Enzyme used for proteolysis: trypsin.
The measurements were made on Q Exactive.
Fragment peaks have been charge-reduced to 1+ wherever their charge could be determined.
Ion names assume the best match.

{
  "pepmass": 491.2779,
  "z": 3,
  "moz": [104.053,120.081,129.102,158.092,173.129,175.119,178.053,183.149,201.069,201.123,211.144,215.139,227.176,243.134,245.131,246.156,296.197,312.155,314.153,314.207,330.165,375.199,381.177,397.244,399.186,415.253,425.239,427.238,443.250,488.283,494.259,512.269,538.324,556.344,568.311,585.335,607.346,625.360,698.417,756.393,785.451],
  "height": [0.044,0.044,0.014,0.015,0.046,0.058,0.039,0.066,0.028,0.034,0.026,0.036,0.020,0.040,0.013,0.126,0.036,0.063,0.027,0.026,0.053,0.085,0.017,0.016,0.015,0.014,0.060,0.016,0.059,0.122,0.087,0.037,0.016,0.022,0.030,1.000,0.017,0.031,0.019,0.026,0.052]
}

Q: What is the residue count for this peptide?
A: Length: 13 residues.

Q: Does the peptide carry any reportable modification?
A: No reportable modification.

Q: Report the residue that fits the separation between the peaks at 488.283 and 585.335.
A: That is a gap of 97.052, so it matches proline (P) (residue mass 97.053).

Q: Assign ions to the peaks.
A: y1 175.119 | y2 246.156 | y3 375.199 | y4 488.283 | y5 585.335 | y6 698.417 | y7 785.451 | b2 243.134 | b3 330.165 | b4 443.250 | y1-NH3 158.092 | y5-NH3 568.311 | b3-H2O 312.155 | b4-H2O 425.239 | b5-H2O 538.324 | b7-H2O 756.393 | a2 215.139 | a4 415.253 | internal SI-CO 173.129 | internal LP-CO 183.149 | internal SI 201.123 | internal LP 211.144 | internal IL 227.176 | internal LM 245.131 | internal SIL-H2O 296.197 | internal SIL 314.207 | imm(M) 104.053

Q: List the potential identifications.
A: {"IESILMSLPLEAR": "near certain, 99%"}

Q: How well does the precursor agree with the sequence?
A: By calculation the m/z is 491.2778, which means an error of +0.2 ppm.

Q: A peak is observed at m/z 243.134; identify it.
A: m/z 243.134: b2, the first 2 residues (IE), charge 1+.